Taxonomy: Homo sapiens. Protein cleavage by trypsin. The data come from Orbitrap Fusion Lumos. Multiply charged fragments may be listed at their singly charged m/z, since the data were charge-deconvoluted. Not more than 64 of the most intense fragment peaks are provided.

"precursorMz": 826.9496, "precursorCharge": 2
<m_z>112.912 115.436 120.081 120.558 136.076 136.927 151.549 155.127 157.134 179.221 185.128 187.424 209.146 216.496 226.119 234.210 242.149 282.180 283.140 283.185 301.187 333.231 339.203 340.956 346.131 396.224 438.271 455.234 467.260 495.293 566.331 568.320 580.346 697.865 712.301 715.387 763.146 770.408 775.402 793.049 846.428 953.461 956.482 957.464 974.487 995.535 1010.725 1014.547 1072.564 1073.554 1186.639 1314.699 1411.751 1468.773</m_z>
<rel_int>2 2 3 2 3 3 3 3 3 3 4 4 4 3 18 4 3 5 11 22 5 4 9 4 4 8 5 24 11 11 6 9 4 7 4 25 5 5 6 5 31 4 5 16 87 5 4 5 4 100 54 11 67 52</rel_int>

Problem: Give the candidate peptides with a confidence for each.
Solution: LAGPQLVQMFIGDGAK(+8.01)
Confidence: almost certain
Also possible: -

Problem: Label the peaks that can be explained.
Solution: 1073.554 = y(10), 974.487 = y(9), 1411.751 = y(13), 1186.639 = y(11), 1468.773 = y(14), 846.428 = y(8), 715.387 = y(7), 455.234 = y(5), 283.185 = y(3), 226.119 = internal-PQ, 957.464 = y(9)-NH3, 283.140 = internal-GPQ, 467.260 = b(5), 1314.699 = y(12), 339.203 = b(4), 568.320 = y(6), 396.224 = internal-GPQL, 697.865 = y(13)-NH3++, 566.331 = internal-PQLVQ, 770.408 = y(15)++, 956.482 = y(9)-H2O, 438.271 = internal-PQLV, 580.346 = b(6), 185.128 = b(2), 242.149 = b(3), 157.134 = a(2), 155.127 = y(1), 120.081 = F immonium

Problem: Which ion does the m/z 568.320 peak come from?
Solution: Ion: y(6). m/z: 568.320. Corresponds to the last 6 residues (IGDGAK), charge 1+.